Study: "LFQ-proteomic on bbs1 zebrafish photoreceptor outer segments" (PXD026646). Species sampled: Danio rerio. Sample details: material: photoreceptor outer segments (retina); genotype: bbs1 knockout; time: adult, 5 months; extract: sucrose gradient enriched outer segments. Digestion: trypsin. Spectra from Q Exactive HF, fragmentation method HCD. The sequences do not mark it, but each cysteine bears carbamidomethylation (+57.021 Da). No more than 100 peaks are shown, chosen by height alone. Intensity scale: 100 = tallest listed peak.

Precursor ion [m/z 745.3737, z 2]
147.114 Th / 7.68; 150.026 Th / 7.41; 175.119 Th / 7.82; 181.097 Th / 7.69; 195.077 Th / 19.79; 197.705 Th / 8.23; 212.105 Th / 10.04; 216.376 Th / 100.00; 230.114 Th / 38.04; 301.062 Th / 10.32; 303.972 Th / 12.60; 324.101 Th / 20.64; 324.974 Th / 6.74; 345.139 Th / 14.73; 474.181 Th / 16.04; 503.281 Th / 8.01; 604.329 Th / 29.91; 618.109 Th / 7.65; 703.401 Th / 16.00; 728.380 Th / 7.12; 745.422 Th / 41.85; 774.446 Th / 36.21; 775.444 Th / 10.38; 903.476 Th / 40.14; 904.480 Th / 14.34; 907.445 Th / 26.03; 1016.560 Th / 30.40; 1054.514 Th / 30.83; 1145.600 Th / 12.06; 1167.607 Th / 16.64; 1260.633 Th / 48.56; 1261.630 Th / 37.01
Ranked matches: {"TQDELEAVTNEIK": "confident"}
Formula: C62H104N16O26 | Calculated mass: 1488.7308 Da | Backbone bonds with an ion: 9 of 12 | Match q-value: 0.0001 | Organism: Danio rerio | Order not fixed by the main ion series: T1-Q2, N10-I12
Peak identities: 1260.633 y11, 903.476 y8, 230.114 b2, 1261.630 y11 13C, 774.446 y7, 1016.560 y9, 604.329 y5, 474.181 b4, 703.401 y6, 345.139 b3, 904.480 y8 13C, 1145.600 y10, 775.444 y7 13C, 212.105 b2-H2O, 503.281 y4, 147.114 y1